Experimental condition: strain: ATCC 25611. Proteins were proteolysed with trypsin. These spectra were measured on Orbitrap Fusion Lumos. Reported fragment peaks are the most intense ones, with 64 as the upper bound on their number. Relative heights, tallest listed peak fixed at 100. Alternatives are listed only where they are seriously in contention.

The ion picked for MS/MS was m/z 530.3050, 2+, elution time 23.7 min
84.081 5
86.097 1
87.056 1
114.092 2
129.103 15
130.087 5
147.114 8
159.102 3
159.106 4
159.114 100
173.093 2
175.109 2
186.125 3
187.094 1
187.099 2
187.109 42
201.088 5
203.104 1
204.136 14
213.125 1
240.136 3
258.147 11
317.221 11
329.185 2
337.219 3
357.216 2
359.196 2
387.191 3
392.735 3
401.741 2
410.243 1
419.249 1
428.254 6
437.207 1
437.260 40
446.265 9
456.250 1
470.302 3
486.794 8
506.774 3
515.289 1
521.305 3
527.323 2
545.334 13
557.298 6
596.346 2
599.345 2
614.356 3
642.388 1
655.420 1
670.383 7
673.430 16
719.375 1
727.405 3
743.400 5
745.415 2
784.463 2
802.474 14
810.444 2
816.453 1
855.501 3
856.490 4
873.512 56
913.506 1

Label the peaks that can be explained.
159.114: a2, 873.512: y8, 187.109: b2, 437.260: y8++, 673.430: y6, 129.103: y1-H2O, 802.474: y7, 204.136: y2, 545.334: y5, 258.147: b3, 317.221: y3, 446.265: y4, 486.794: y9++, 147.114: y1, 428.254: y4-H2O, 743.400: b7, 84.081: immonium K-NH3, 130.087: y1-NH3, 201.088: AE internal, 856.490: b8, 855.501: y8-H2O, 387.191: b4, 240.136: b3-H2O, 521.305: p-H2O++, 186.125: y2-H2O, 614.356: b6, 337.219: y6++, 470.302: KVEL internal, 392.735: y7-H2O++, 173.093: AE-CO internal, 401.741: y7++, 784.463: y7-H2O, 527.323: y5-H2O, 329.185: AEK internal, 357.216: EKV internal, 359.196: a4, 596.346: b6-H2O, 913.506: b9, 86.097: immonium L/I, 515.289: b5, 655.420: y6-H2O

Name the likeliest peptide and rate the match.
SVAEKVELGK
Reliability: near certain

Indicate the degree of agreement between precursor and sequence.
The deviation from the calculated m/z of 530.3059 is -1.6 ppm.